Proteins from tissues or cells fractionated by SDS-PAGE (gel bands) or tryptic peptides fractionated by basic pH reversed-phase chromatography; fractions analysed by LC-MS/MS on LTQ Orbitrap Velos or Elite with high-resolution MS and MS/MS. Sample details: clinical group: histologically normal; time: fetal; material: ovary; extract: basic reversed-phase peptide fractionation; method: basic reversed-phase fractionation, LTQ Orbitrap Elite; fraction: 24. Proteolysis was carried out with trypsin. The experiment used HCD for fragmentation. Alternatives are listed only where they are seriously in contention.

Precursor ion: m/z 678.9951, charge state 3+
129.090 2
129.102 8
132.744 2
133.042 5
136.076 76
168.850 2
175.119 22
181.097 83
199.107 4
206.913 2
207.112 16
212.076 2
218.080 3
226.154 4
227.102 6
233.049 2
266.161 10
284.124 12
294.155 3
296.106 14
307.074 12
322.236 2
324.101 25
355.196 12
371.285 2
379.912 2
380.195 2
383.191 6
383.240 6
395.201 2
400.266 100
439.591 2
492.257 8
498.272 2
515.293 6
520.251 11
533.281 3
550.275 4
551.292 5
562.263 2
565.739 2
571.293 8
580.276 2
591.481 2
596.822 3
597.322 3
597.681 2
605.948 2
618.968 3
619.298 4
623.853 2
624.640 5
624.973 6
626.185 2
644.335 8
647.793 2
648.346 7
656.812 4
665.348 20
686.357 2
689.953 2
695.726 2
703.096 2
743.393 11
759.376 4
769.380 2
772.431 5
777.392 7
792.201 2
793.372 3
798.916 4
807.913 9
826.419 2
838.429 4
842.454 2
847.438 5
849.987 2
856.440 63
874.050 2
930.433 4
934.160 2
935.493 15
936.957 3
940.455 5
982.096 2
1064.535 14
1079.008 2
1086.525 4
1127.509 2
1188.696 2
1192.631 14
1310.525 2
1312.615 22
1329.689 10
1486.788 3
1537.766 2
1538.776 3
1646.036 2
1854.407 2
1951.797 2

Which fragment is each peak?
- C(cam) immonium, 133.042
- Y immonium, 136.076
- y1, 175.119
- internal-PE-28, 199.107
- internal-PK, 226.154
- internal-PE, 227.102
- internal-HK, 266.161
- internal-PEG, 284.124
- internal-GVH, 294.155
- a2, 296.106
- b2, 324.101
- internal-PEGV, 383.191
- y3-17, 383.240
- internal-HKE, 395.201
- y3, 400.266
- y4, 515.293
- internal-PEGVH, 520.251
- y14(3+), 571.293
- y9(2+), 596.822
- y9(2+) isotope, 597.322
- y15(3+), 624.640
- y15(3+) isotope, 624.973
- y5, 644.335
- internal-PEGVHK, 648.346
- y10(2+), 665.348
- y12(2+), 743.393
- y6, 772.431
- y13-18(2+), 798.916
- y13(2+), 807.913
- y14-18(2+), 847.438
- y14(2+), 856.440
- y7, 935.493
- y8, 1064.535
- y9, 1192.631
- y10, 1329.689

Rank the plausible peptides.
YC(+57.02)PEGVHKEYKEDPKR
Match confidence: 0.99